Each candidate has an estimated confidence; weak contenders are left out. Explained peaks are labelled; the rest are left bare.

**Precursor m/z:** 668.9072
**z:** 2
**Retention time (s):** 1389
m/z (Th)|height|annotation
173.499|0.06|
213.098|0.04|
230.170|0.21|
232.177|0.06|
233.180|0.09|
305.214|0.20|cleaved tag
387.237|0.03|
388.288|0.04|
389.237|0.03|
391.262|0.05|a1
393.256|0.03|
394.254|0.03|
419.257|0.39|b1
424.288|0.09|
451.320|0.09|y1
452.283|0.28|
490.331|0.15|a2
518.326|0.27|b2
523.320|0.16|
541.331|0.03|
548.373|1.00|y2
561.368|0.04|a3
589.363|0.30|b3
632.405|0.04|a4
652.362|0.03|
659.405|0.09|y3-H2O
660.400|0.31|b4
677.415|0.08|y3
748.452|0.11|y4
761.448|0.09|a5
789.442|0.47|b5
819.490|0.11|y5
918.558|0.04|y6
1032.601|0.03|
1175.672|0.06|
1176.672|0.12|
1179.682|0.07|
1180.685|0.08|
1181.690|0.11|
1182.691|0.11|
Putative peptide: [TMTpro]-NVAAEPK[TMTpro], 99%
PTMs: a TMTpro tag on the N-terminus and a TMTpro tag on K7
Molecular formula: C47[13C]14H103N11[15N]4O17
Mass error: -0.7 ppm
Intensity explained: 69%
Bond coverage: 6 of 6
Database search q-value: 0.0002
Protein: BAG family molecular chaperone regulator 3 (Bag3, A6IA08)
Position in protein: 391-397
Observed mass: 1335.800 Da

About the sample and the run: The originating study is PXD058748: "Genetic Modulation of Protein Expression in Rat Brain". The sample was sourced from Rattus norvegicus. Sample conditions: material: whole brain. Digestion was done with trypsin. Acquired on Orbitrap Fusion with HCD.